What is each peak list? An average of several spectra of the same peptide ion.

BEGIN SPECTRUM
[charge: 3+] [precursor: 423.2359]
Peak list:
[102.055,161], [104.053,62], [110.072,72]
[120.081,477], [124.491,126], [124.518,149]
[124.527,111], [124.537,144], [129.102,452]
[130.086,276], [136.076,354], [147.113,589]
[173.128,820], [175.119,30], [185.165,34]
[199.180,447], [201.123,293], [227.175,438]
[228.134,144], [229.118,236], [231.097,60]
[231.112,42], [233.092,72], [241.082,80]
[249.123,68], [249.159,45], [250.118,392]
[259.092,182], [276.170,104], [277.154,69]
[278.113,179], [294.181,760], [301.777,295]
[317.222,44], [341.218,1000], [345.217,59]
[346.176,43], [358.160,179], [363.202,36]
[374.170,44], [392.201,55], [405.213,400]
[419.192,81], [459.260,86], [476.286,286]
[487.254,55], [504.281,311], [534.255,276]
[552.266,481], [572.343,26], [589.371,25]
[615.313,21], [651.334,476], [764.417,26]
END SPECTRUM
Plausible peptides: {"LINYLVEEFK": "confident"}
Elemental formula: C61H94N12O17
Taxon: Escherichia coli
Stretches of unproven order: none
Ions assigned: y_1 +K 147.11; y_2 +F 294.18; y_4 +EE 552.27; y_5 +V 651.33; y_6 +L 764.42; b_2 +LI 227.18; b_3 +N 341.22; b_4 +Y 504.28; y_1-H2O 129.10; y_1-NH3 130.09; y_2-H2O 276.17; y_2-NH3 277.15; y_3-H2O 405.21; y_4-H2O 534.26; b_4-NH3 487.25; a_2 199.18; a_4 476.29; internal-VE-CO 201.12; internal-IN 228.13; internal-VE 229.12; internal-EE-CO 231.10; internal-EE-H2O 241.08; internal-NY-CO 250.12; internal-EE 259.09; internal-NY 278.11; internal-VEE 358.16; E immonium 102.06; F immonium 120.08; Y immonium 136.08

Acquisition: Sample species: Escherichia coli. Fragmentation was done with HCD.